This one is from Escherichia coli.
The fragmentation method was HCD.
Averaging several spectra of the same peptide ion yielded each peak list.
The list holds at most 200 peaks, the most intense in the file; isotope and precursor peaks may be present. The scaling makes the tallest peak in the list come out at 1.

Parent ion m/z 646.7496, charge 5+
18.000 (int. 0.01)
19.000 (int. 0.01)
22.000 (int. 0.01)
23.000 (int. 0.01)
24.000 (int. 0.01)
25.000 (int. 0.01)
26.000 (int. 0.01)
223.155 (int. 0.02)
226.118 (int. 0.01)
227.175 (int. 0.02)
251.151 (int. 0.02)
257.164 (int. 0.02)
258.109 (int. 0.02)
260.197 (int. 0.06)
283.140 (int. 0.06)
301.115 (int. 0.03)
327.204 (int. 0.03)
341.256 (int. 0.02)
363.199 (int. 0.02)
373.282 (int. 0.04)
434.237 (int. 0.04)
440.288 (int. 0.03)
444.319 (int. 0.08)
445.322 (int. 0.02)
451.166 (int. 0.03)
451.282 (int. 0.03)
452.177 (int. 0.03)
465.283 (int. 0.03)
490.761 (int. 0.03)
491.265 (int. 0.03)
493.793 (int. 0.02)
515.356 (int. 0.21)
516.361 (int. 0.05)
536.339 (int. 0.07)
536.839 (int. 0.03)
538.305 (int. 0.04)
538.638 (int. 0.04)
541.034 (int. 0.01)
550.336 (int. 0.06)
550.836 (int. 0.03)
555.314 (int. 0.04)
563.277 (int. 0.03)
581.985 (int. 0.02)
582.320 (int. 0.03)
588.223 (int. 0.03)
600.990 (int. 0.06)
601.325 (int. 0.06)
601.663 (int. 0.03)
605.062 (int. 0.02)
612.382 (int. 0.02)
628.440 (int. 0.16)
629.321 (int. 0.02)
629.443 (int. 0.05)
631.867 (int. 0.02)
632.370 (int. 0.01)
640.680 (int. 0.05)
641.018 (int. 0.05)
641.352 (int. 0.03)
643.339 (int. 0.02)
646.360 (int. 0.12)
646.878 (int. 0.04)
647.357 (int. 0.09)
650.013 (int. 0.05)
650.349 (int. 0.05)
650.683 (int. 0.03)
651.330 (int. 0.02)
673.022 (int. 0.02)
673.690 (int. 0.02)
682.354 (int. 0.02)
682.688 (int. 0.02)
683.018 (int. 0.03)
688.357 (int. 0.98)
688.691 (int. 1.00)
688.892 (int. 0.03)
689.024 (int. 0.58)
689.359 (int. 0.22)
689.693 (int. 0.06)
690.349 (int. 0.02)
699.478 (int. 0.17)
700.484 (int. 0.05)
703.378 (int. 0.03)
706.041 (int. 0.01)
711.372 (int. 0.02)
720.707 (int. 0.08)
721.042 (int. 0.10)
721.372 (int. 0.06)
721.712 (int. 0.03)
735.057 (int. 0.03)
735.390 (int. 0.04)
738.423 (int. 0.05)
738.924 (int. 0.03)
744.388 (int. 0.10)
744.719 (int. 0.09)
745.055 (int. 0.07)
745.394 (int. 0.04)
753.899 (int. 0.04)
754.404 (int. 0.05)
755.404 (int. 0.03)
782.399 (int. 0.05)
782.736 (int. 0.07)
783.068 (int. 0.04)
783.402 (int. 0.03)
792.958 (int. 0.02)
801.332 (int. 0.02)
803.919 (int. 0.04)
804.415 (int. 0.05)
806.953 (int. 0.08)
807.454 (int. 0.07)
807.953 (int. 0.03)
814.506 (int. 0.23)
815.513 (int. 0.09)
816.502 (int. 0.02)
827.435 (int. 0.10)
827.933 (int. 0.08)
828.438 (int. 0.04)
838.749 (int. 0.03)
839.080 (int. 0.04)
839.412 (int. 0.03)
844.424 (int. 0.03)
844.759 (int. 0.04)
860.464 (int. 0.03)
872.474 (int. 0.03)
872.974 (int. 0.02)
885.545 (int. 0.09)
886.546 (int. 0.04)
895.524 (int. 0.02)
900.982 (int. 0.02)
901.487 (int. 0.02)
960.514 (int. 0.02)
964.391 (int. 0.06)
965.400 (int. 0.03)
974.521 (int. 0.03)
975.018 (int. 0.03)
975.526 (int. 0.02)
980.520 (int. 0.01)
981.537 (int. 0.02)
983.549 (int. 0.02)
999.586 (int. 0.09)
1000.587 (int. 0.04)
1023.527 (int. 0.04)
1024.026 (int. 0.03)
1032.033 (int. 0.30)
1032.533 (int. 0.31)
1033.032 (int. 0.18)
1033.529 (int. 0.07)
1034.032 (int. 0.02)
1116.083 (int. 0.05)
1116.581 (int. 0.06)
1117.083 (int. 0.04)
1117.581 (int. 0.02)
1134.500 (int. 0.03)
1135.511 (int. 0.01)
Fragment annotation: 260.197 y2, 373.282 y3, 444.319 y4, 515.356 y5, 628.440 y6, 699.478 y7, 814.506 y8, 885.545 y9, 999.586 y10, 612.382 b5, 465.283 b8^2, 493.793 b9^2, 550.336 b10^2, 631.867 b11^2, 688.892 b12^2, 738.423 b13^2, 806.953 b14^2, 538.305 b14^3, 872.474 b15^2, 581.985 b15^3, 900.982 b16^2, 600.990 b16^3, 974.521 b17^2, 650.013 b17^3, 1032.033 b18^2, 688.357 b18^3, 720.707 b19^3, 1116.083 b20^2, 744.388 b20^3, 782.399 b21^3, 844.424 b23^3, 1023.527 b18-NH3^2, 643.339 precursor-NH3^5, 227.175 int. LL, 258.109 int. ADA, 283.140 int. PAN, 301.115 int. NAD, 327.204 int. ALAA, 451.166 int. MGFD, 445.322 y4 iso1, 516.361 y5 iso1, 538.638 b14^3 iso1, 550.836 b10^2 iso1, 582.320 b15^3 iso1, 601.325 b16^3 iso1, 601.663 b16^3 iso2, 629.443 y6 iso1, 632.370 b11^2 iso1, 650.349 b17^3 iso1, 650.683 b17^3 iso2, 688.691 b18^3 iso1, 689.024 b18^3 iso2, 689.359 b18^3 iso3, 700.484 y7 iso1, 721.042 b19^3 iso1, 721.372 b19^3 iso2, 721.712 b19^3 iso3, 738.924 b13^2 iso1, 744.719 b20^3 iso1, 745.055 b20^3 iso2, 745.394 b20^3 iso3, 782.736 b21^3 iso1, 783.068 b21^3 iso2, 783.402 b21^3 iso3, 807.454 b14^2 iso1, 807.953 b14^2 iso2, 815.513 y8 iso1, 816.502 y8 iso2, 844.759 b23^3 iso1, 872.974 b15^2 iso1, 886.546 y9 iso1, 901.487 b16^2 iso1, 975.018 b17^2 iso1, 975.526 b17^2 iso2, 1000.587 y10 iso1, 1024.026 b18-NH3^2 iso1, 1032.533 b18^2 iso1, 1033.032 b18^2 iso2, 1033.529 b18^2 iso3, 1116.581 b20^2 iso1, 1117.083 b20^2 iso2, 1117.581 b20^2 iso3
What it could be: {"VLRDKLGFGIYNVHMGFDPANADALAALLK": 0.99}
Matched intensity: 78%
Protein match: Exoribonuclease 2 (rnb, P30850)
Taxon: Escherichia coli
Order taken from the database: V1-K5, L6-F8, L29-K30